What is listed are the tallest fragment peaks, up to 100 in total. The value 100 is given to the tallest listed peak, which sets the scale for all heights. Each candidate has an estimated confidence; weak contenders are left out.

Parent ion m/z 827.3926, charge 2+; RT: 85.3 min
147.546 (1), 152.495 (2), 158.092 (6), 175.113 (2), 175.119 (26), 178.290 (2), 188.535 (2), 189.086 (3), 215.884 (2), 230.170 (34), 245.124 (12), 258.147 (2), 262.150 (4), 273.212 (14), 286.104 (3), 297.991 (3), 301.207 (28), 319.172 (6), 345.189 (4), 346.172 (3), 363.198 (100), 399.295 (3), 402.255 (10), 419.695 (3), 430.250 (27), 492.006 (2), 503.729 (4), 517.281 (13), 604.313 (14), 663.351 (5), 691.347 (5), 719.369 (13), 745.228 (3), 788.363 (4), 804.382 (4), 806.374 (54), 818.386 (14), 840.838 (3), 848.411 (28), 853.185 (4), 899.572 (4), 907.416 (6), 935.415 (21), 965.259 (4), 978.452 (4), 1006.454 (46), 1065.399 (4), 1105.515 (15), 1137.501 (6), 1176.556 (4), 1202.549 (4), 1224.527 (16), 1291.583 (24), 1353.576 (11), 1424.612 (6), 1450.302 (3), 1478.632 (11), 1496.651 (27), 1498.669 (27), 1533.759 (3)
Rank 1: [TMT6plex]-AESSSDEAVADTSR, 0.99
Modifications: a TMT 6/10/11-plex tag on the N-terminus
Formula: C62[13C]4H109N18[15N]O30
Calculated mass: 1652.7692 Da
Intensity explained: 80%
Bond coverage: 13 of 13
Precursor neutral mass: 1652.771 Da
Order not fixed by the main ion series: none
Matched peaks:
| m/z | ion |
|---|---|
| 175.119 | y1+ |
| 262.150 | y2+ |
| 363.198 | y3+ |
| 719.369 | y7+ |
| 848.411 | y8+ |
| 1137.501 | y11+ |
| 1224.527 | y12+ |
| 1353.576 | y13+ |
| 301.207 | b1+ |
| 430.250 | b2+ |
| 517.281 | b3+ |
| 604.313 | b4+ |
| 691.347 | b5+ |
| 806.374 | b6+ |
| 935.415 | b7+ |
| 1006.454 | b8+ |
| 1105.515 | b9+ |
| 1176.556 | b10+ |
| 1291.583 | b11+ |
| 158.092 | y1-NH3+ |
| 245.124 | y2-NH3+ |
| 345.189 | y3-H2O+ |
| 346.172 | y3-NH3+ |
| 788.363 | b6-H2O+ |
| 273.212 | a1+ |
| 402.255 | a2+ |
| 663.351 | a5+ |
| 907.416 | a7+ |
| 978.452 | a8+ |
| 818.386 | p-H2O++ |
| 189.086 | int(TS) |
| 230.170 | cleaved tag |

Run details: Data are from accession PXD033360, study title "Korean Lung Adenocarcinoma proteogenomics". The sample originates from Homo sapiens. Experimental condition: material: lung tissue; clinical group: never-smoker lung adenocarcinoma without EGFR or ALK alteration; extract: tryptic peptides, high-pH reversed-phase fraction, global proteome; fraction: 16. Digestion of the proteins employed trypsin. Acquisition details: instrument Q Exactive, fragmentation HCD.